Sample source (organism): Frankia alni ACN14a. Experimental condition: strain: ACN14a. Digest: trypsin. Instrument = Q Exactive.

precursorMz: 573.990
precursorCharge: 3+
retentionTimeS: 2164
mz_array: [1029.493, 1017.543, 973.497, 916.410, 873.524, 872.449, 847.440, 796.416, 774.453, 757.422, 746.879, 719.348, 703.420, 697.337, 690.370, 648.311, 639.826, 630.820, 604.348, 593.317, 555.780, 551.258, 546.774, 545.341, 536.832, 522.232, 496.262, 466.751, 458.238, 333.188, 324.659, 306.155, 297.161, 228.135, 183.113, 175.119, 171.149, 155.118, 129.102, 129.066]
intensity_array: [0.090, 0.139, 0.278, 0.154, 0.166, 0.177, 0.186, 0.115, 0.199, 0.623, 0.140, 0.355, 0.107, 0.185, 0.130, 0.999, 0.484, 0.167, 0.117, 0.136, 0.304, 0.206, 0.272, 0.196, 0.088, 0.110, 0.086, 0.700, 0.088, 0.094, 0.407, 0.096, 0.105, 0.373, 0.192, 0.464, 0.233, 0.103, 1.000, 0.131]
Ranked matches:
* KTFQVVAVKAPGFGDR: 99%
Modifications: none
Chemical formula: C79H126N22O21
Calculated mass: 1718.9468 Da
Explained intensity: 40%
Bonds covered: 8 of 15
Taxon: Frankia alni
Peak assignments: 175.119 y1+ | 324.659 y6++ | 536.832 b10++ | 551.258 y5+ | 604.348 b5+ | 648.311 y6+ | 703.420 b6+ | 719.348 y7+ | 757.422 b7-NH3+ | 774.453 b7+ | 847.440 y8+ | 873.524 b8+ | 1017.543 y10+
Probable co-eluting peptide: GAVVDPAHTDPDVLGTR (3+), giving 129.066 b2+ | 228.135 b3+ | 333.188 y3+ | 545.341 y5+ | 872.449 y8+ | 973.497 y9+